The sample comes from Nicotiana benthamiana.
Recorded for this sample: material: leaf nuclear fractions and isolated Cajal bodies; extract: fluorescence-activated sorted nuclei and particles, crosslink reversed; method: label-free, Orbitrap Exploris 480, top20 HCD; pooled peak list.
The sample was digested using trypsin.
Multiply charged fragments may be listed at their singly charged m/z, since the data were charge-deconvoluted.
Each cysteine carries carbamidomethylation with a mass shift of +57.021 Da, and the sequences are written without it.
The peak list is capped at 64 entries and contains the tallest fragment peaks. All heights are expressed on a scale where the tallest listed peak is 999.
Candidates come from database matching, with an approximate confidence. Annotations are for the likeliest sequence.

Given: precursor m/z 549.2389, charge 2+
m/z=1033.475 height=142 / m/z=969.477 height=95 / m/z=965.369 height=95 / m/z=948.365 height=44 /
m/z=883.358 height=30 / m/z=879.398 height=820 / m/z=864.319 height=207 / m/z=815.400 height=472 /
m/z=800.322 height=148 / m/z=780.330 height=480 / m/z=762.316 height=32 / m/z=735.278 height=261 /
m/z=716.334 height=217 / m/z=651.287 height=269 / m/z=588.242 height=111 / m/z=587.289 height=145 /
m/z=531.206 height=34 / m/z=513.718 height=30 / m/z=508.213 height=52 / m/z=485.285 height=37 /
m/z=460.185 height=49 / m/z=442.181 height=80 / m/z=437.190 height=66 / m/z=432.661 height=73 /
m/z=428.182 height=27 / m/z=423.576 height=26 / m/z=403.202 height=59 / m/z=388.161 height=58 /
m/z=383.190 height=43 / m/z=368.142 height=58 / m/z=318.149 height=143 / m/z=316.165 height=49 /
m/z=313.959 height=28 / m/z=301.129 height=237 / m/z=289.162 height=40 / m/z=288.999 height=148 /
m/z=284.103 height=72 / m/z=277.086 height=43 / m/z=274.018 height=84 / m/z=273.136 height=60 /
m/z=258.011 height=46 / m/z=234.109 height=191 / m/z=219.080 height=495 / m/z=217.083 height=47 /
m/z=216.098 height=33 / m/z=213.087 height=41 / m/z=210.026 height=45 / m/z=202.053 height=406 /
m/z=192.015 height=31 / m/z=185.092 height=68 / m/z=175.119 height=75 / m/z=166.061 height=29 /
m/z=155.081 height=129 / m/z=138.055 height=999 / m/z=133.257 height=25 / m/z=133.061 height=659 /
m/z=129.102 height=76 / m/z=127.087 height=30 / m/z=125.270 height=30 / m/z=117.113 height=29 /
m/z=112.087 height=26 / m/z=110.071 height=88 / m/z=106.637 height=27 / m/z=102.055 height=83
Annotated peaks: 102.055 = immonium E; 112.087 = immonium R-NH3; 155.081 = b2-CH4SO; 175.119 = y1; 219.080 = b2; 289.162 = y2; 318.149 = b3; 383.190 = b4-CH4SO; 403.202 = y3; 513.718 = y8²⁺; 587.289 = y5-CH4SO; 651.287 = y5; 716.334 = y6-CH4SO; 762.316 = y6-H2O; 780.330 = y6; 815.400 = y7-CH4SO; 879.398 = y7
Rank 1: AM[Oxidation]VETM[Oxidation]NNR - very high
Theoretical neutral mass: 1096.4641 Da
Precursor error: -0.8 ppm
Bond coverage: 7 of 8
Order not fixed by the main ion series: T5-M6